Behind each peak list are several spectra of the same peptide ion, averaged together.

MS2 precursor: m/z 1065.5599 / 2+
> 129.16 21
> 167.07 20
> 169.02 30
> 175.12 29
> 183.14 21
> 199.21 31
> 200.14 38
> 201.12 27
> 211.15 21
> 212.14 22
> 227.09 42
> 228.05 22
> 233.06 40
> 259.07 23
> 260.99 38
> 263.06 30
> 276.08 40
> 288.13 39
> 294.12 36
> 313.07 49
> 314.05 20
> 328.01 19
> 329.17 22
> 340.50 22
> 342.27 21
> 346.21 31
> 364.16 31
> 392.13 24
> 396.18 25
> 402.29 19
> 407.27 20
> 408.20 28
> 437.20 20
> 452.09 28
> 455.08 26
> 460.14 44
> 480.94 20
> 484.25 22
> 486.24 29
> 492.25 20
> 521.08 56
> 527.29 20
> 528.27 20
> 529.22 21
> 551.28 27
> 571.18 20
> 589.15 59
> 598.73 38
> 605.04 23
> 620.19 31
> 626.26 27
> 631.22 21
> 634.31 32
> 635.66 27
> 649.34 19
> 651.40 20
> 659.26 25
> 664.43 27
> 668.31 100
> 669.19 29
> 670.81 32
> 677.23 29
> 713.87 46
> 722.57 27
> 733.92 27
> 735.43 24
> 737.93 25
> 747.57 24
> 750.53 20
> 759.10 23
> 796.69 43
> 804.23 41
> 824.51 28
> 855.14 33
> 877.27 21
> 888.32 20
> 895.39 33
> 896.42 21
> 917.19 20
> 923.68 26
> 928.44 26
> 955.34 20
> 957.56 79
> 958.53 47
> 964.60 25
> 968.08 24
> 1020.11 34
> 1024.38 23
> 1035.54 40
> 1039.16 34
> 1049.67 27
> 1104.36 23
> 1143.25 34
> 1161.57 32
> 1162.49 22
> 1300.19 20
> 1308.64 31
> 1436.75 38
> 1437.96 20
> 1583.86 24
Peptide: LAQM(ox)SFGAM(ox)GFPILLNIFK (confidence 99%)
Formula: C100H156N22O25S2 | Intensity explained: 21%
Matched peaks:
- y8, 957.56
- b3, 313.07
- y8 iso1, 958.53
- b4, 460.14
- b8-H2O, 804.23
- y2-H2O, 276.08
- y13, 1436.75
- y2, 294.12
- y5, 634.31
- y10, 1161.57
- y11, 1308.64
- b6-NH3, 677.23
- y14, 1583.86
- y10 iso1, 1162.49
- b5-H2O, 529.22
- b2-H2O, 167.07
- y3, 407.27

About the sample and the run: Sample from Zea mays. Fragmentation by HCD. The fragment scans are low resolution (about ±0.5 m/z).